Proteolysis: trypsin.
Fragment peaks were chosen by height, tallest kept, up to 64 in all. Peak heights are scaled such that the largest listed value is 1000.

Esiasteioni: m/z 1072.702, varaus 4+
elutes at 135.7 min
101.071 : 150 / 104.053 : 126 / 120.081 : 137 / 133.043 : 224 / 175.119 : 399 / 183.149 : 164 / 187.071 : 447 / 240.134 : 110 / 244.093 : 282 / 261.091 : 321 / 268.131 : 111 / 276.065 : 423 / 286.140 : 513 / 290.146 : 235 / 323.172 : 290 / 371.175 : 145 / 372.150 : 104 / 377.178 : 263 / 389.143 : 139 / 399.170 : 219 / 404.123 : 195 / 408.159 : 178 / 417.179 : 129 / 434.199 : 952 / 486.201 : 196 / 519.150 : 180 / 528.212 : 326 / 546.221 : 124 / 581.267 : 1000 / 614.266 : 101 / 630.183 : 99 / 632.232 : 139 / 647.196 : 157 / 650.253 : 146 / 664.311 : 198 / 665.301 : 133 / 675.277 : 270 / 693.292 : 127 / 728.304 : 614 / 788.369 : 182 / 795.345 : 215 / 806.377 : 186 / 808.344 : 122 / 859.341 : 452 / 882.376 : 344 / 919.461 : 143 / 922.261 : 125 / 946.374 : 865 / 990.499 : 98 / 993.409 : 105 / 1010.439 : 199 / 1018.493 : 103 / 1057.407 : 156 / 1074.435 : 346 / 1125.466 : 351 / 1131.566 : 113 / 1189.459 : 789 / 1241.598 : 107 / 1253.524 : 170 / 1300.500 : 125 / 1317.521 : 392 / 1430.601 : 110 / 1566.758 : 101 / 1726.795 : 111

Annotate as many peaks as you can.
y1 +R at 175.119, y2 +D at 290.146, y3 +S at 377.178, y4 +G at 434.199, y5 +F at 581.267, y6 +M[Oxidation] at 728.304, y7 +M at 859.341, y8 +S at 946.374, y9 +Q at 1074.435, y10 +D at 1189.459, y11 +Q at 1317.521, y12 +L at 1430.601, b2 +EG at 187.071, b3 +V at 286.140, b4 +M at 417.179, b5 +E at 546.221, b6 +F at 693.292, b7 +L at 806.377, b8 +L at 919.461, b9 +A at 990.499, b11 +NH at 1241.598, b14 +PLD at 1566.758, b15 +C[Carbamidomethyl] at 1726.795, y7-CH4SO at 795.345, y8-CH4SO at 882.376, y9-CH4SO at 1010.439, y9-NH3 at 1057.407, y10-CH4SO at 1125.466, y11-CH4SO at 1253.524, y11-NH3 at 1300.500, y11-H2O(2+) at 650.253, b3-H2O at 268.131, b4-H2O at 399.170, b5-H2O at 528.212, b6-H2O at 675.277, b7-H2O at 788.369, a6 at 665.301, int DQ at 244.093, int ME at 261.091, int DC[Carbamidomethyl] at 276.065, int C[Carbamidomethyl]PI at 371.175, int QDQ at 372.150, int C[Carbamidomethyl]DQ at 404.123, int MEF at 408.159, int PLDC[Carbamidomethyl] at 486.201, imm Q at 101.071, imm M at 104.053, imm F at 120.081, imm C(cam) at 133.043

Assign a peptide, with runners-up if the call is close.
* EGVMEFLLANHPLDC[Carbamidomethyl]PIC[Carbamidomethyl]DQGGEC[Carbamidomethyl]DLQDQSMM[Oxidation]FGSDR [98%]

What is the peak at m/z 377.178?
The signal at m/z 377.178 corresponds to y3, namely the last 3 residues (SDR), charge 1+.

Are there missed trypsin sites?
No, none.

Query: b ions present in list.
b2, b3, b4, b5, b6, b7, b8, b9, b11, b14 and b15.

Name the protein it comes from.
NADH-ubiquinone oxidoreductase 75 kDa subunit, mitochondrial (Ndufs1, Q91VD9), residues 114 to 150.